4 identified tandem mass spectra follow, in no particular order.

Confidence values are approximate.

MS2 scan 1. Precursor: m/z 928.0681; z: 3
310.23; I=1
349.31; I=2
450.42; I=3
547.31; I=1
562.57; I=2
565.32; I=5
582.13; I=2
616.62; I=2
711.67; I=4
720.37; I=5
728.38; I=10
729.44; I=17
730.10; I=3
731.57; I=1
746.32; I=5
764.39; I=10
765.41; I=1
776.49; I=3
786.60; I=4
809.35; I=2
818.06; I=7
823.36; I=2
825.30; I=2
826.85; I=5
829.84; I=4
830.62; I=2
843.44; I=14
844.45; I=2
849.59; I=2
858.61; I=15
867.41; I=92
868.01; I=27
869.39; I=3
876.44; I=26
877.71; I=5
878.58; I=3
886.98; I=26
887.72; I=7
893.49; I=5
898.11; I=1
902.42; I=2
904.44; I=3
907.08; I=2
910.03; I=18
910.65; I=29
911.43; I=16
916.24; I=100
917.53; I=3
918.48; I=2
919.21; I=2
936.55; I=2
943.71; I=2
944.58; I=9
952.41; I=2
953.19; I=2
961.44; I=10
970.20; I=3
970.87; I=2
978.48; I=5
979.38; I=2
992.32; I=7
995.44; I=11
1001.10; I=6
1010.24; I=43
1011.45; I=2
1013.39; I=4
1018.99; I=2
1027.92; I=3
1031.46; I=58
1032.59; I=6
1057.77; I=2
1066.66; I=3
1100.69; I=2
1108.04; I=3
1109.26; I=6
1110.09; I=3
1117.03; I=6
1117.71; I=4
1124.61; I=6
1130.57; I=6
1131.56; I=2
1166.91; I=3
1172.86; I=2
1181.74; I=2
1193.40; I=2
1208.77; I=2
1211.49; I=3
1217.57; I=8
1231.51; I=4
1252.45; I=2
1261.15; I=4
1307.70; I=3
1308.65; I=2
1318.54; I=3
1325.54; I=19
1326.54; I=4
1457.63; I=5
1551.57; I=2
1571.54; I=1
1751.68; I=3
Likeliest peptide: EAGYETIM(+15.99)VNSNPETVSTDYDTSDK [firm, 99%]
Mods: oxidation on M8
Molecular formula: C115H176N28O50S
Precursor error: +0.5 ppm
Bonds covered: 17 of 24
Fragment annotation:
mz,ion
565.32,y5+
720.37,y13-H2O++
728.38,y6+
729.44,y13++
746.32,b7-H2O+
764.39,b7+
765.41,b7+ M+1
776.49,b14++
786.60,y14++
826.85,b15++
829.84,y15++
843.44,y7+
844.45,y7+ M+1
867.41,b16-H2O++
876.44,b16++
886.98,y16++
893.49,b8-H2O+
944.58,y8+
961.44,b18-H2O++
1010.24,y18++
1013.39,y9-H2O+
1027.92,b19++
1031.46,y9+
1032.59,y9+ M+1
1066.66,y19++
1108.04,y20-H2O++
1117.03,y20++
1124.61,b10+
1130.57,y10+
1131.56,y10+ M+1
1181.74,y21++
1211.49,b11+
1217.57,b22++
1231.51,y11+
1261.15,b23++
1307.70,b12-H2O+
1308.65,b12-H2O+ M+1
1325.54,b12+
1326.54,b12+ M+1
1457.63,y13+
1751.68,b16+

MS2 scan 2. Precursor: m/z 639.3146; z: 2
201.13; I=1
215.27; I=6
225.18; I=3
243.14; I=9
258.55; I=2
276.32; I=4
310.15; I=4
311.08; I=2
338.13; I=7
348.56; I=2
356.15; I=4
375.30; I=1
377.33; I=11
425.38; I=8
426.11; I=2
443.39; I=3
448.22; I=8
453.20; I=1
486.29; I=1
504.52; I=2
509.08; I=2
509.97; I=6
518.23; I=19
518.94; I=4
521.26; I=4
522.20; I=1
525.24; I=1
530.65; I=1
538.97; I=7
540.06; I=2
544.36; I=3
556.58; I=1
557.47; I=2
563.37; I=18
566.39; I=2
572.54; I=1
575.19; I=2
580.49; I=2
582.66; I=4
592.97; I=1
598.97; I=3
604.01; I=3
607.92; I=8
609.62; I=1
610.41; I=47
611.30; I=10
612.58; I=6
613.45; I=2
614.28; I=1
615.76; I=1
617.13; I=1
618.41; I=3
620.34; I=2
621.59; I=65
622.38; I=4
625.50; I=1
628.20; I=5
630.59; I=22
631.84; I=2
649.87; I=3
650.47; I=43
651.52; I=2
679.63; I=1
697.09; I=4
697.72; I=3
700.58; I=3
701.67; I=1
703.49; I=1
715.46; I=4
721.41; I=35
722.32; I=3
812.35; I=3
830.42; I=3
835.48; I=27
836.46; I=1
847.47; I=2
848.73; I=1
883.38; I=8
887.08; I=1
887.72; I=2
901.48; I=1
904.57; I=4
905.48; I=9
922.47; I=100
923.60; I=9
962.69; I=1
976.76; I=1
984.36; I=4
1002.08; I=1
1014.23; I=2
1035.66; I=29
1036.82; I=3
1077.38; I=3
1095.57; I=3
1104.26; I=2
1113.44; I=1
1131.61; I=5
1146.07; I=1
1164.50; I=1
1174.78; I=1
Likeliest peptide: ELISNASDATEK [firm, 99%]
Mods: none
Molecular formula: C52H88N14O23
Precursor error: -0.0 ppm
Bonds covered: 9 of 11
Fragment annotation:
mz,ion
215.27,a2+
225.18,b2-H2O+
243.14,b2+
276.32,y2+
356.15,b3+
377.33,y3+
425.38,b4-H2O+
443.39,b4+
448.22,y4+
518.23,y10++
563.37,y5+
610.41,b6-H2O+
611.30,b6-H2O+ M+1
630.59,parent-H2O++
650.47,y6+
651.52,y6+ M+1
715.46,b7+
721.41,y7+
722.32,y7+ M+1
812.35,b8-H2O+
830.42,b8+
835.48,y8+
836.46,y8+ M+1
883.38,b9-H2O+
904.57,y9-H2O+
905.48,y9-NH3+
922.47,y9+
923.60,y9+ M+1
1035.66,y10+
1036.82,y10+ M+1

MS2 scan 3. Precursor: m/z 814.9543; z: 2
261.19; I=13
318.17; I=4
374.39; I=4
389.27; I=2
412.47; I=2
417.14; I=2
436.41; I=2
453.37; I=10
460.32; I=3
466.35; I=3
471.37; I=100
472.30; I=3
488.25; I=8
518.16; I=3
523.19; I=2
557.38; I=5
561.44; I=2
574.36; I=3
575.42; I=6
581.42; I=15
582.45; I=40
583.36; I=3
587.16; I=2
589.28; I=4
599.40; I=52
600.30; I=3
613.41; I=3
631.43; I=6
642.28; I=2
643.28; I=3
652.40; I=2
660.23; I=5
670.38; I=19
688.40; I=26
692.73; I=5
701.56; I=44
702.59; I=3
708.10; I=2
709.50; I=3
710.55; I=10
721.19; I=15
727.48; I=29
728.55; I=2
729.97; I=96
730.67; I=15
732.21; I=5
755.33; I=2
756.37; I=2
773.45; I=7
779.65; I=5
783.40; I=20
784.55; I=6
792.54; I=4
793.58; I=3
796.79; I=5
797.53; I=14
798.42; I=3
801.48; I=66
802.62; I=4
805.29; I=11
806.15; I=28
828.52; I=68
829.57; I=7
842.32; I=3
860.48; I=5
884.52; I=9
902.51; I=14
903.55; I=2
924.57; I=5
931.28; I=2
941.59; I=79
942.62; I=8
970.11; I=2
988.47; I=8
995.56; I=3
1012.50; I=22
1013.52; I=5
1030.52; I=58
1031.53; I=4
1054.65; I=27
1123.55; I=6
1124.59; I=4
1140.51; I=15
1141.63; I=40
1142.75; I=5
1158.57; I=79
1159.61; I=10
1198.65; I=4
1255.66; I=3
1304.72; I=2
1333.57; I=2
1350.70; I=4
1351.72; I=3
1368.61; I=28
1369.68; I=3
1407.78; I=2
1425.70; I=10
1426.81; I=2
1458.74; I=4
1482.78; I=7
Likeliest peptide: AVGPYSLITQQPLGGK [firm, 99%]
Mods: none
Molecular formula: C74H121N19O22
Precursor error: +0.4 ppm
Bonds covered: 14 of 15
Fragment annotation:
mz,ion
261.19,y3+
374.39,y4+
453.37,y5-H2O+
460.32,a5+
471.37,y5+
472.30,y5+ M+1
488.25,b5+
557.38,b6-H2O+
575.42,b6+
581.42,y6-H2O+
599.40,y6+
600.30,y6+ M+1
670.38,b7-H2O+
688.40,b7+
701.56,y13++
709.50,y7-H2O+
727.48,y7+
728.55,y7+ M+1
729.97,y14++
773.45,a8+
783.40,b8-H2O+
784.55,b8-H2O+ M+1
801.48,b8+
802.62,b8+ M+1
806.15,parent-H2O++
828.52,y8+
829.57,y8+ M+1
884.52,b9-H2O+
902.51,b9+
903.55,b9+ M+1
924.57,y9-NH3+
941.59,y9+
942.62,y9+ M+1
1012.50,b10-H2O+
1030.52,b10+
1031.53,b10+ M+1
1054.65,y10+
1141.63,y11+
1142.75,y11+ M+1
1158.57,b11+
1159.61,b11+ M+1
1255.66,b12+
1304.72,y12+
1350.70,b13-H2O+
1407.78,b14-H2O+
1425.70,b14+
1426.81,b14+ M+1
1458.74,y14+
1482.78,b15+

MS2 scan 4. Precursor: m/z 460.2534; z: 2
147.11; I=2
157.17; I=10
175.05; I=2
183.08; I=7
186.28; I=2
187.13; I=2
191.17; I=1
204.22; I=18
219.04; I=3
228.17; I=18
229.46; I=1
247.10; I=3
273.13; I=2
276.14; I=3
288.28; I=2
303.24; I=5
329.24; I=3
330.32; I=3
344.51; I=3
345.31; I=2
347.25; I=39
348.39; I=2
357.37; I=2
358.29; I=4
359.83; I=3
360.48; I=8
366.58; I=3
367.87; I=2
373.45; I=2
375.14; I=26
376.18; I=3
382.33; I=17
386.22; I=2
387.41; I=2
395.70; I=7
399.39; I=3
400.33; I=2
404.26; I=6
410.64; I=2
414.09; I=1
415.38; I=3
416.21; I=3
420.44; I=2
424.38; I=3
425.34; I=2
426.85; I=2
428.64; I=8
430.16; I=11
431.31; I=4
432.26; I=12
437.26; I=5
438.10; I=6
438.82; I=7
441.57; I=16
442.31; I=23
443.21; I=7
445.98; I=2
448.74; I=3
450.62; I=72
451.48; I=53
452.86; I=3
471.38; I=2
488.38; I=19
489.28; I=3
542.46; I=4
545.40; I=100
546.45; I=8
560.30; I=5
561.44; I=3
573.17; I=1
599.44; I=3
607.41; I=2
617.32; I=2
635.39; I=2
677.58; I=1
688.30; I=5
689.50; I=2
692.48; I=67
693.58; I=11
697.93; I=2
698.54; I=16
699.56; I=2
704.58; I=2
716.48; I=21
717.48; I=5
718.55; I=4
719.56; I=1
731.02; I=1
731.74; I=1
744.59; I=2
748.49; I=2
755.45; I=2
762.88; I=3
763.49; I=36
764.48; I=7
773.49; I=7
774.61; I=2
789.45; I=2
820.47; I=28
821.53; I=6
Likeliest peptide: VGAFGGAGVGK [firm, 99%]
Mods: none
Molecular formula: C41H66N12O12
Precursor error: -0.1 ppm
Bonds covered: 9 of 10
Fragment annotation:
mz,ion
157.17,b2+
204.22,y2+
228.17,b3+
303.24,y3+
360.48,y4+
375.14,b4+
376.18,b4+ M+1
382.33,y9++
432.26,b5+
488.38,y6+
545.40,y7+
546.45,y7+ M+1
560.30,b7+
599.44,b8-H2O+
617.32,b8+
692.48,y8+
693.58,y8+ M+1
698.54,b9-H2O+
699.56,b9-H2O+ M+1
716.48,b9+
717.48,b9+ M+1
755.45,b10-H2O+
763.49,y9+
764.48,y9+ M+1
773.49,b10+
774.61,b10+ M+1
820.47,y10+
821.53,y10+ M+1

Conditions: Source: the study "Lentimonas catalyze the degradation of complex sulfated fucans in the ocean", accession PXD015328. The proteins underwent trypsin digestion. Precursors were fragmented using CID; instrument: LTQ Orbitrap. Fragments were measured at unit resolution, so match them within 0.5 m/z.